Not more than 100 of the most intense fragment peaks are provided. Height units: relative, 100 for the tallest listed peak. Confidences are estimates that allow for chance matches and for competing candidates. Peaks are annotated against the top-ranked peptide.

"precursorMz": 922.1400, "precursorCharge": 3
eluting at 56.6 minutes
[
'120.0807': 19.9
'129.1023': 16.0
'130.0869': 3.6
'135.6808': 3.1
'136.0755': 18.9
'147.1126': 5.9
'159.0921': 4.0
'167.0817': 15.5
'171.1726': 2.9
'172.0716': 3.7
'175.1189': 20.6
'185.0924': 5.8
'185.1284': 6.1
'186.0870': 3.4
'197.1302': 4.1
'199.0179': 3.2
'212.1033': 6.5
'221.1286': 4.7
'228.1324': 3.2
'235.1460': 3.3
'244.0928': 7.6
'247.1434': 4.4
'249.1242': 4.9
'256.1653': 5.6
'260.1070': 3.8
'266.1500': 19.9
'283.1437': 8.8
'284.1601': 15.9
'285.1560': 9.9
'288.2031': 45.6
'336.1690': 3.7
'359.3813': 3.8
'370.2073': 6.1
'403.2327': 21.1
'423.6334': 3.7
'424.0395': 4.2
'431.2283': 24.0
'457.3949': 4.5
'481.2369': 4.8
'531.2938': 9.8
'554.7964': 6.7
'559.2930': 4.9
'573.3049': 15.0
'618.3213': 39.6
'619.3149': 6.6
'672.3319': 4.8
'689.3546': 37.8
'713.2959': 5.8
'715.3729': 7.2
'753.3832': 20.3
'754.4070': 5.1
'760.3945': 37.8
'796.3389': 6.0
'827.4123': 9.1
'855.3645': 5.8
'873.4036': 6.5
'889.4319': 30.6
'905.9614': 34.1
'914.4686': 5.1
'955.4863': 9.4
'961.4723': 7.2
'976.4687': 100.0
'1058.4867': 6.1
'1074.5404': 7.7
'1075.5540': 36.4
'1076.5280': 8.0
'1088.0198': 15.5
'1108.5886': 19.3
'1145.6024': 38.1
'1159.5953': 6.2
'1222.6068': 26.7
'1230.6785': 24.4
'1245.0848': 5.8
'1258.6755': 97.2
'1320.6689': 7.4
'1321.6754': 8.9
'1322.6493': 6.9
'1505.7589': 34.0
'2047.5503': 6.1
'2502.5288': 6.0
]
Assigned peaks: y1 +R = 175.1189 | y2 +L = 288.2031 | y3 +D = 403.2327 | y4 +Q = 531.2938 | y4++ = 266.1500 | y5 +S = 618.3213 | y6 +A = 689.3546 | y7 +A = 760.3945 | y8 +E = 889.4319 | y9 +S = 976.4687 | y10 +V = 1075.5540 | y11 +F = 1222.6068 | y12 +V = 1321.6754 | y14 +PS = 1505.7589 | y14++ = 753.3832 | b8 = 961.4723 | b8++ = 481.2369 | b9 +I = 1074.5404 | b10 +A = 1145.6024 | b10++ = 573.3049 | b11 +I = 1258.6755 | y6-NH3 = 672.3319 | a2 = 235.1460 | a11 = 1230.6785 | int(PS-H2O) = 167.0817 | int(PS) = 185.0924 | int(IA) = 185.1284 | int(GQ) = 186.0870 | int(QD) = 244.0928 | int(VF) = 247.1434 | int(PSV) = 284.1601 | int(GQIA) = 370.2073 | int(PSVF) = 431.2283 | imm F = 120.0807 | imm Y = 136.0755
Proposed peptide: VYEDLRGQIAIPSVFVSEAASQDLR via the M+1 peak, 0.90
Calculated mass: 2762.4239 Da
Explained intensity: 72%
Backbone bonds with an ion: 16 of 24
Organism: Homo sapiens
Precursor neutral mass: 2763.398 Da (M+1 peak)

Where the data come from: The analysed material came from Homo sapiens. Fragmented by HCD.